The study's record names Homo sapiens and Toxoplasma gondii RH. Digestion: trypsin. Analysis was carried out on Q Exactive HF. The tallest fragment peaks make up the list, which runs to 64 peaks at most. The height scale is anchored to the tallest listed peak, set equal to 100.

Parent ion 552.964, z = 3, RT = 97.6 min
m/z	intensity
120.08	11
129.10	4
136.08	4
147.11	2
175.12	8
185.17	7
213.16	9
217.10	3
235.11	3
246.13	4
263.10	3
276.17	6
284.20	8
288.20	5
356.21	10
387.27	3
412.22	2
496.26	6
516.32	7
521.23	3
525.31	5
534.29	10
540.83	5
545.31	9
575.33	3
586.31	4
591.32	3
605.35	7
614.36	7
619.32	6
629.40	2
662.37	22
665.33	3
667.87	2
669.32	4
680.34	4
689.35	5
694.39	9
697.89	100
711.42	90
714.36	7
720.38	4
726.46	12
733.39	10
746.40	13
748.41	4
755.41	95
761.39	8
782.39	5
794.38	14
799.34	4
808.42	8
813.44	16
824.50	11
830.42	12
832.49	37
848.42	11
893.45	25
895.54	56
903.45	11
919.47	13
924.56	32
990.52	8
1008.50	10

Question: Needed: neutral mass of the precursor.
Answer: Multiplying (m/z − 1.00728) by 3 gives a neutral mass of 1655.870 Da.

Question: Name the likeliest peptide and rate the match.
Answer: {"FDANERPTPLEIVR": "99%"}

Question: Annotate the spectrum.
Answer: 120.08 [imm(F)], 175.12 [y1], 235.11 [a2], 263.10 [b2], 387.27 [y3], 516.32 [y4], 540.83 [y9(2+)], 605.35 [y10(2+)], 629.40 [y5], 662.37 [y11(2+)], 697.89 [y12(2+)], 726.46 [y6], 746.40 [y13-18(2+)], 755.41 [y13(2+)], 924.56 [y8]

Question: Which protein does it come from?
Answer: Rhoptry kinase family protein ROP26 (Incomplete catalytic triad) (BN1205_009140, A0A0F7UU29, Toxoplasma gondii), residues 520 to 533; it is shared, with other genes numbering 1.

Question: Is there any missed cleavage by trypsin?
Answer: Missed sites: 0.

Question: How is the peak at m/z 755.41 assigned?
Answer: You are looking at y13(2+) at m/z 755.41, which corresponds to the last 13 residues (DANERPTPLEIVR), charge 2+.

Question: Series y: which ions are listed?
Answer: y1, y3, y4, y5, y6, y8, y9, y10, y11, y12 and y13.